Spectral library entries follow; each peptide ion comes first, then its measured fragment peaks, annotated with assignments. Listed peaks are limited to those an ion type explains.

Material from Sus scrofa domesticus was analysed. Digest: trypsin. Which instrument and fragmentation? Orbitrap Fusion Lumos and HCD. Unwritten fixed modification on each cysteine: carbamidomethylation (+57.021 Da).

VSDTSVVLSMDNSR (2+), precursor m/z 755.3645
159.113 ... 52 "a2"; 169.098 ... 35 "b2-H2O"; 173.129 ... 36 "int(LS-CO)"; 175.120 ... 73 "y1"; 185.165 ... 58 "int(VL-CO)"; 187.109 ... 90 "b2"; 201.124 ... 54 "int(LS)"; 213.161 ... 50 "int(VL)"; 217.083 ... 42 "int(DT)"; 262.152 ... 33 "y2"
270.146 ... 66 "int(TSV-H2O)"; 284.125 ... 62 "b3-H2O"; 286.104 ... 70 "int(SDT-H2O)"; 288.157 ... 32 "int(TSV)"; 302.136 ... 57 "b3"; 304.115 ... 78 "int(SDT)"; 376.195 ... 100 "y3"; 385.173 ... 68 "b4-H2O"; 387.226 ... 32 "int(TSVV)"; 403.184 ... 93 "b4"
472.206 ... 255 "b5-H2O"; 490.216 ... 122 "b5"; 561.291 ... 33 "a6"; 571.275 ... 165 "b6-H2O"; 589.284 ... 137 "b6"; 622.264 ... 162 "y5"; 670.344 ... 57 "b7-H2O"; 688.354 ... 40 "b7"; 709.296 ... 658 "y6"; 822.380 ... 781 "y7"
903.443 ... 39 "y8-H2O"; 904.427 ... 35 "y8-NH3"; 921.449 ... 999 "y8"; 1020.517 ... 347 "y9"; 1107.552 ... 291 "y10"; 1208.596 ... 91 "y11"; 1323.623 ... 87 "y12"; 1410.658 ... 60 "y13"
Conf.: very high

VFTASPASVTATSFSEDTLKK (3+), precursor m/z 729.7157
120.081 ... 549 "immonium F"; 129.103 ... 325 "y1-H2O"; 145.098 ... 46 "int(TA-CO)"; 147.114 ... 89 "y1"; 159.113 ... 48 "int(SV-CO)"; 169.098 ... 57 "int(PA)"; 173.092 ... 93 "int(TA)"; 187.108 ... 70 "int(SV)"; 219.150 ... 787 "a2"; 247.145 ... 463 "b2"
249.124 ... 53 "int(FT)"; 256.130 ... 148 "int(ASP)"; 330.182 ... 88 "b3-H2O"; 348.194 ... 184 "b3"; 456.248 ... 49 "int(PASVT)"; 489.343 ... 88 "y4"; 664.345 ... 72 "y12^2+"; 757.397 ... 72 "y14^2+"; 820.445 ... 185 "y7"; 841.439 ... 673 "y16^2+"
841.940 ... 999 "y16^2+ iso1"; 876.446 ... 65 "y17-NH3^2+"; 884.954 ... 342 "y17^2+"; 920.474 ... 195 "y18^2+"; 962.494 ... 86 "y19-NH3^2+"; 967.506 ... 203 "y8"; 970.995 ... 419 "y19^2+"; 1054.543 ... 366 "y9"; 1155.588 ... 486 "y10"; 1226.630 ... 383 "y11"
1327.678 ... 660 "y12"; 1426.734 ... 92 "y13"; 1513.785 ... 67 "y14"
Conf.: very high